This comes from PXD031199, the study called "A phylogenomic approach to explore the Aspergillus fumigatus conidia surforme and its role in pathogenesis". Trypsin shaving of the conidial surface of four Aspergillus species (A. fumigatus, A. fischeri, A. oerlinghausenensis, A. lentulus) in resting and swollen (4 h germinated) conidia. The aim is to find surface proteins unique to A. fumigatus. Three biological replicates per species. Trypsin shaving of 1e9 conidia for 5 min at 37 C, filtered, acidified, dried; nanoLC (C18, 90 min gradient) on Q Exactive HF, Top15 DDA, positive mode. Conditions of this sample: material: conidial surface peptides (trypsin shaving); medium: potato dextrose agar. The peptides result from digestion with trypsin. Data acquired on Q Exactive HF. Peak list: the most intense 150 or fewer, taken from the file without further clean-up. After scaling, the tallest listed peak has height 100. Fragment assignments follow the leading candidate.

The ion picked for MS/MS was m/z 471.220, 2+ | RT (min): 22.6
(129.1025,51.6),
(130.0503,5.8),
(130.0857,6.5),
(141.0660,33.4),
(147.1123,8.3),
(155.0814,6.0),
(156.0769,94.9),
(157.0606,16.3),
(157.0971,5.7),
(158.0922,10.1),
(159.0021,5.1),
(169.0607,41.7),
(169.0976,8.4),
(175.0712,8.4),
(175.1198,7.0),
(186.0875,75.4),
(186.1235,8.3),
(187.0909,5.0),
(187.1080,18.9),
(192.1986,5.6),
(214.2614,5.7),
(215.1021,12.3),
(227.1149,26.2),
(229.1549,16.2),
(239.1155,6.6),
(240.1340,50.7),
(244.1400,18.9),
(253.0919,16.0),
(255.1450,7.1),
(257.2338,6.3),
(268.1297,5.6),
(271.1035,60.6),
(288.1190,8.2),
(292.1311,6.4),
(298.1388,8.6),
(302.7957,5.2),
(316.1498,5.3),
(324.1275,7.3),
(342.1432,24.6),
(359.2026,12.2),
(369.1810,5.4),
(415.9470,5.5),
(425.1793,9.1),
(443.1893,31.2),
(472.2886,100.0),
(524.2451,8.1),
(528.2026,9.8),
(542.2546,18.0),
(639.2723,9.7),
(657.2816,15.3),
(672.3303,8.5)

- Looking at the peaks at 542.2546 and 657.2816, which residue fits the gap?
  Difference 115.0270, in line with aspartate (D) (residue mass 115.0269).

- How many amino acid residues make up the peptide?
  The peptide has 9 residues.

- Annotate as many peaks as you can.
  156.0769 y1 +H | 271.1035 y2 +D | 342.1432 y3 +A | 443.1893 y4 +T | 542.2546 y5 +V | 657.2816 y6 +D | 186.0875 b2 +AN | 253.0919 y2-H2O | 324.1275 y3-H2O | 425.1793 y4-H2O | 524.2451 y5-H2O | 639.2723 y6-H2O | 169.0607 b2-NH3 | 268.1297 b3-NH3 | 158.0922 a2 | 187.1080 internal-VD-CO | 215.1021 internal-VD | 288.1190 internal-TAD | 298.1388 internal-DVT-H2O | 316.1498 internal-DVT | 187.0909 b2 isotope

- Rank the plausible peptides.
  - ANVDVTADH (prob. 99%)

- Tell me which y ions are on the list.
  y1, y2, y3, y4, y5 and y6.

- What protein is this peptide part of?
  Probable beta-glucosidase L (bglL, Q4WGT3, Aspergillus fumigatus), residues 336 to 344; number of other genes with the same peptide: 4.